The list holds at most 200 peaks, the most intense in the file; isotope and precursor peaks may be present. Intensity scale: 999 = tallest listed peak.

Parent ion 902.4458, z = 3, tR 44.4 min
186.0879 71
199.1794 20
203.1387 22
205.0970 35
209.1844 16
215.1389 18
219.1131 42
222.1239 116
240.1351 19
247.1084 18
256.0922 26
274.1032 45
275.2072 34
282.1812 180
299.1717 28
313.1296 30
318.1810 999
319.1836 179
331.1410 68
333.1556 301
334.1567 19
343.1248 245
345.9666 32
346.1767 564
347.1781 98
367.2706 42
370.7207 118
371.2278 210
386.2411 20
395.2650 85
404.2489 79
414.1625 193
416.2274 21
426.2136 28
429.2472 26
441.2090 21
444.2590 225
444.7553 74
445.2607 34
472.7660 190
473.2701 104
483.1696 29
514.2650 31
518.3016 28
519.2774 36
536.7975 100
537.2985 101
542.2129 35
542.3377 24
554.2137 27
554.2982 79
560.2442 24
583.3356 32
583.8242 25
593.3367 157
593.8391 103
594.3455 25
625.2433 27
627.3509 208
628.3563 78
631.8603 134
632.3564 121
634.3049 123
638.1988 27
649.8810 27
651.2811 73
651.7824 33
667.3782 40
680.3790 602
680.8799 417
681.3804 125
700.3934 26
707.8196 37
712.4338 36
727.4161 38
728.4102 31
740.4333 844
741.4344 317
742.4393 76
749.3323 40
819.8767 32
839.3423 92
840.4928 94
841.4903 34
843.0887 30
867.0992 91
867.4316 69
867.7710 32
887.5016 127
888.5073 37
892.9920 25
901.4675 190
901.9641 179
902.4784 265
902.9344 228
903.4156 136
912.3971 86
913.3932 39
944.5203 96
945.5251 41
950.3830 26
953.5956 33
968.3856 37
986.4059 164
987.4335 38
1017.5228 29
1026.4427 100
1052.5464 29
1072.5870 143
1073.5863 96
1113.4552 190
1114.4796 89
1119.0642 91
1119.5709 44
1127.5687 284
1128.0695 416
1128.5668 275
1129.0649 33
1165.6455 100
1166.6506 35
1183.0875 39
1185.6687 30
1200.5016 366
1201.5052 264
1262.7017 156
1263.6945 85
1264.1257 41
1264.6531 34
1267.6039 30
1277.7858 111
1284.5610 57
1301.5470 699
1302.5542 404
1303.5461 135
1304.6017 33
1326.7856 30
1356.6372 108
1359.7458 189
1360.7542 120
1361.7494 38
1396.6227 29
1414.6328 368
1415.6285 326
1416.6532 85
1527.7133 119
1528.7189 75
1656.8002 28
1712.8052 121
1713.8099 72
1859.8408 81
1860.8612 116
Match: (ac)-M(ox)YVPALIFGQLLTSSNYDDDEKK - 0.90
Molecular formula: C121H185N27O41S; Mass error: +7.9 ppm; Share of listed intensity explained: 39%; Species: Homo sapiens; Precursor neutral mass: 2704.316 Da; Stretches of unproven order: M1-V3, P4-I7, G9-Q10
Marked peaks: 275.2072 y2 | 282.1812 int. PAL | 299.1717 int. GQL | 318.1810 int. IFG | 319.1836 int. IFG M+1 | 333.1556 int. FGQ | 334.1567 int. FGQ M+1 | 386.2411 y3-H2O | 395.2650 int. PALI | 404.2489 y3 | 519.2774 y4 | 542.3377 int. PALIF | 634.3049 y5 | 651.2811 y11++ | 651.7824 y11++ M+1 | 707.8196 y12++ | 749.3323 y6 | 819.8767 y14-NH3++ | 912.3971 y7 | 913.3932 y7 M+1 | 1026.4427 y8 | 1113.4552 y9 | 1119.0642 y20-NH3++ | 1119.5709 y20-NH3++ M+1 | 1127.5687 y20++ | 1128.0695 y20++ M+1 | 1128.5668 y20++ M+2 | 1129.0649 y20++ M+3 | 1200.5016 y10 | 1201.5052 y10 M+1 | 1301.5470 y11 | 1302.5542 y11 M+1 | 1303.5461 y11 M+2 | 1396.6227 y12-H2O | 1414.6328 y12 | 1415.6285 y12 M+1 | 1527.7133 y13 | 1528.7189 y13 M+1 | 1712.8052 y15 | 1713.8099 y15 M+1 | 1859.8408 y16

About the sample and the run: The origin of the sample is Homo sapiens. Recorded for this sample: run type: fraction series; strain: MHCC97H; material: cells; health: hepatocellular carcinoma; method: Q Exactive, data-dependent LC-MS/MS; fraction: fraction 20. Frag. method: HCD.